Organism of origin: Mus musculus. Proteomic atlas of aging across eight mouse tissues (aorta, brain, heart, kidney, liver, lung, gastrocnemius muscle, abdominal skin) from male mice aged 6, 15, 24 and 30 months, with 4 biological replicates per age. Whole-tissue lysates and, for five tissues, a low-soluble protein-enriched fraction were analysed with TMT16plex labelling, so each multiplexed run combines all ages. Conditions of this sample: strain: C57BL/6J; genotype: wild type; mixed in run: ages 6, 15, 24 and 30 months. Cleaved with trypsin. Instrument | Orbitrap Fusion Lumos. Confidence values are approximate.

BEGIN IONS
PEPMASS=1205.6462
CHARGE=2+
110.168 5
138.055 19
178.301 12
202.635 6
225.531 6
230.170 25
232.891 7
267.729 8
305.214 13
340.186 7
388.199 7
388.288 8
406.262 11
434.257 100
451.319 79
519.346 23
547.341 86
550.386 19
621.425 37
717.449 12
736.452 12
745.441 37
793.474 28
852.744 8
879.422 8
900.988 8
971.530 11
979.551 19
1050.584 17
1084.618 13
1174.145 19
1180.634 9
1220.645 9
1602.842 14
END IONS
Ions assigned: y1 +K[TMTpro] at 451.319, y2 +V at 550.386, y3 +A at 621.425, y4 +D at 736.452, y5 +G at 793.474, y6 +W at 979.551, y7 +A at 1050.584, b1 +[TMTpro]-E at 434.257, b2 +L at 547.341, b4 +PT at 745.441, b6 +PE at 971.530, b7 +L at 1084.618, a1 at 406.262, a2 at 519.346, a4 at 717.449, internal PEL at 340.186, intact tag at 305.214
Best hit: [TMTpro]-ELPTPELM[Oxidation]EAWGDAVK[TMTpro] (confidence 0.99)
Monoisotopic mass: 2409.2747 Da | Error: +1.3 ppm | Matched intensity: 75% | Bonds covered: 12 of 15 | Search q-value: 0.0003 | Protein: Complement component C8 beta chain (C8b, Q8BH35) | Position in protein: 441-456